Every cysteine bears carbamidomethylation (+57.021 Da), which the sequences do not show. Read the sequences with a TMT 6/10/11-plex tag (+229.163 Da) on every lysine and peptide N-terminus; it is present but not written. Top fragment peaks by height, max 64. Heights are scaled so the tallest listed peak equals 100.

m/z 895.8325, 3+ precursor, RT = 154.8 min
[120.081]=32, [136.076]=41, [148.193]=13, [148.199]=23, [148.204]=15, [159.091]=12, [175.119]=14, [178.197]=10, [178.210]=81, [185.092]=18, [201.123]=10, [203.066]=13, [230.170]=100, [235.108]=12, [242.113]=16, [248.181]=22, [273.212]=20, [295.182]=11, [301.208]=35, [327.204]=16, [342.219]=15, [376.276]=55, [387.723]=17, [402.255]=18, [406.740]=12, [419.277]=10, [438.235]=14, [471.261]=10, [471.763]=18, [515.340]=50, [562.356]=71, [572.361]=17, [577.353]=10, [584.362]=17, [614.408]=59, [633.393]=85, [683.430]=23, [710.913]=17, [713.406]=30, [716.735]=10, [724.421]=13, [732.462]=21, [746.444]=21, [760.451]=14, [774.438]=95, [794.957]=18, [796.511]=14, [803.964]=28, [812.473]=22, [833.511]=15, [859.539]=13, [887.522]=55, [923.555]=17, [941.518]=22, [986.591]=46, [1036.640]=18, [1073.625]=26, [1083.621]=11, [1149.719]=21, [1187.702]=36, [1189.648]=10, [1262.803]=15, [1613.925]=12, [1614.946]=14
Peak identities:
376.276 y1
562.356 y2
633.393 y3
732.462 y4
833.511 y5
1187.702 y9
301.208 b1
402.255 b2
515.340 b3
614.408 b4
774.438 b5
887.522 b6
986.591 b7
1073.625 b8
273.212 a1
746.444 a5
185.092 int(PS)
201.123 int(TV)
203.066 int(SD)
242.113 int(PSG)
120.081 imm. F
136.076 imm. Y
159.091 imm. W
230.170 intact tag
Rank 1: ATLVCLVSDFYPSGLTVAWK (very strong, 99%)
Mods: only the fixed ones | Formula: C120[13C]8H199N25[15N]2O33S | Mass error: +3.8 ppm | Share of listed intensity explained: 58% | Bond coverage: 14 of 19 | Measured neutral mass: 2684.476 Da

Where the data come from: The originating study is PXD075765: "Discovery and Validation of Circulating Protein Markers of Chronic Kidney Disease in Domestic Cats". The sample was taken from Felis catus. The study sought serum protein biomarkers for early detection of chronic kidney disease in domestic cats. Serum from cats with chronic kidney disease and healthy control cats was profiled by shotgun proteomics in two independent cohorts. Protease for the digest: trypsin. Spectrometer: Orbitrap Fusion Lumos.